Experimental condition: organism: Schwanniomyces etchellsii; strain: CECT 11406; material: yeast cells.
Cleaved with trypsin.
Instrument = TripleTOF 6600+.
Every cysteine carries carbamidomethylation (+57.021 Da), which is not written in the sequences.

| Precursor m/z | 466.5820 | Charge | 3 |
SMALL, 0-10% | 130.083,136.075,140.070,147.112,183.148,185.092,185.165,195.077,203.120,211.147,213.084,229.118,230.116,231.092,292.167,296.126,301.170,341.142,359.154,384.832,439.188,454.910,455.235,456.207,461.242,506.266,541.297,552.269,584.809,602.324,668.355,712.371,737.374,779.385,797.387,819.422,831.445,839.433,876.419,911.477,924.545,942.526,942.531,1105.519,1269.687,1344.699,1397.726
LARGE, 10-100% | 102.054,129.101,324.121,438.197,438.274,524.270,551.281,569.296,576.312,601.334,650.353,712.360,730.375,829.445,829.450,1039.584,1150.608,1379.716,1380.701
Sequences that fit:
  QTEPIVEYYKK: 99%
Modifications: none; Elemental formula: C65H100N14O20; Precursor error: +0.2 ppm; Share of listed intensity explained: 67%; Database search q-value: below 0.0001; Measured neutral mass: 1396.724 Da; Residues the ladder does not order: Y9-K10
Peak labels:
102.054,immonium E
129.101,y1-H2O
136.075,immonium Y
147.112,y1
213.084,b2-NH3
229.118,internal-VE
230.116,b2
292.167,internal-YK
301.170,y4 2+
341.142,b3-H2O
359.154,b3
438.197,b4-H2O
438.274,y3
439.188,b4-NH3
456.207,b4
541.297,a5
551.281,b5-H2O
552.269,b5-NH3
569.296,b5
576.312,y9-NH3 2+
584.809,y9 2+
601.334,y4
650.353,b6-H2O
668.355,b6
712.371,y5-H2O
730.375,y5
779.385,b7-H2O
829.445,y6
942.531,y7
1039.584,y8
1105.519,b9-H2O
1150.608,y9-H2O
1269.687,y10
1397.726,parent